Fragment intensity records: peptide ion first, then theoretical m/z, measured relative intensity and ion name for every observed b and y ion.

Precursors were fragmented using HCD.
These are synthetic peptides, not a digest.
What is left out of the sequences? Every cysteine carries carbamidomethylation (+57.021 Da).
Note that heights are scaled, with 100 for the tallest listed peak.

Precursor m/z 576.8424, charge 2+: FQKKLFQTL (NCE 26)
233.150 50 y2
276.134 79 b2
361.208 7 y3
460.771 29 b7++
503.308 21 y8++
511.295 64 b8++
532.324 7 b4
645.408 36 b5
749.456 29 y6
792.477 21 b6
877.551 100 y7
920.535 43 b7

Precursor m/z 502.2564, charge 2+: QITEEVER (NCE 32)
175.119 15 y1
242.150 7 b2
304.162 11 y2
343.198 1 b3
381.685 6 y6++
403.230 21 y3
532.273 44 y4
661.315 31 y5
762.363 100 y6
875.447 5 y7

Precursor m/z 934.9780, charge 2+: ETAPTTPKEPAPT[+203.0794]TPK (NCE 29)
244.166 100 y2
345.213 8 y3
601.283 6 b6
746.393 6 y5
784.414 6 y13++
914.483 5 y7
955.473 25 b9
1123.563 25 b11
1268.673 17 y10

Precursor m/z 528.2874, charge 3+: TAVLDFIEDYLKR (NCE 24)
173.092 40 b2
175.119 2 y1
272.160 13 b3
385.245 1 b4
412.219 1 y6++
468.761 3 y7++
542.295 11 y8++
579.361 2 y4
599.809 35 y9++
647.340 2 b6
656.351 69 y10++
694.388 3 y5
705.885 100 y11++
741.404 13 y12++
823.431 6 y6
936.515 2 y7
1083.583 1 y8
1198.610 2 y9

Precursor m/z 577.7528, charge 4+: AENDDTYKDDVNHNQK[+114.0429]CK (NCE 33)
147.113 30 y1
201.087 72 b2
307.143 20 y2
464.725 35 y6++
500.572 10 y11+++
521.746 17 y7++
549.281 16 y3
571.280 47 y8++
588.609 26 y13+++
626.951 25 y14+++
628.794 18 y9++
665.294 53 y15+++
677.340 26 y4
686.307 77 y10++
703.308 100 y16+++
746.322 38 y17+++
750.355 43 y11++
791.383 47 y5
831.886 31 y12++
882.410 45 y13++
928.442 30 y6
939.924 22 y14++
997.437 26 y15++

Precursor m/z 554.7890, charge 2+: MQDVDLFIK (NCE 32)
147.113 32 y1
260.106 42 b2
260.197 34 y2
375.133 19 b3
407.265 31 y3
474.202 1 b4
489.269 7 y8++
520.349 24 y4
589.229 3 b5
635.376 27 y5
702.313 4 b6
734.445 22 y6
849.472 100 y7
977.530 21 y8

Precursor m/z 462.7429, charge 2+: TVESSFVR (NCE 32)
175.119 13 y1
201.123 20 b2
274.187 3 y2
421.256 3 y3
508.288 6 y4
595.320 32 y5
724.362 100 y6
823.431 4 y7

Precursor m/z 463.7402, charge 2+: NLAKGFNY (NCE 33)
182.081 80 y1
228.134 43 b2
296.124 20 y2
299.171 22 b3
443.193 2 y3
484.288 8 b5
500.214 3 y4
628.309 32 y5
631.356 14 b6
699.346 100 y6
745.399 10 b7
812.430 6 y7